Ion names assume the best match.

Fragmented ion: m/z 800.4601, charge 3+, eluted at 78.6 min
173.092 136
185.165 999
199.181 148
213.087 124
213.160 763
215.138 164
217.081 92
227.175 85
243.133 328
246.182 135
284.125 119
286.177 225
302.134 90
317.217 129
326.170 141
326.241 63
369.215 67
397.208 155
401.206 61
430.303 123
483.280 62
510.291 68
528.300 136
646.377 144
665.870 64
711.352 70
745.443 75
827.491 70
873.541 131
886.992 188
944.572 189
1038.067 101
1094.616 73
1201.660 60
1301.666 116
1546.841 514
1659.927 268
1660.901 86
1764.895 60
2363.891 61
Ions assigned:
internal TA	173.092
a2	185.165
internal II-CO	199.181
b2	213.160
internal LT	215.138
internal TD	217.081
internal II	227.175
internal IE	243.133
y2	246.182
internal ETA-H2O	284.125
internal TAL	286.177
internal ETA	302.134
y3	317.217
b3	326.241
internal SELA	401.206
y4	430.303
y6	646.377
y12(2+)	665.870
y7	745.443
y8	873.541
y16(2+)	886.992
y9	944.572
y14	1546.841
y15	1659.927
Candidate: VIIETALLTDEEKAKVSELAVK
Certainty: confident, 99%
PTMs: none
Chemical formula: C107H187N25O36
Precursor error: +0.6 ppm
Intensity explained: 78%
Organism: Priestia megaterium
Measured neutral mass: 2398.358 Da
Residues whose order the peaks leave open: V1-I2, E4-A6, T9-D10, E11-K13, S17-E18, V21-K22

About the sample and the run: Sample from Priestia megaterium NBRC 15308 = ATCC 14581. The digesting enzyme was trypsin. Measured on Q Exactive.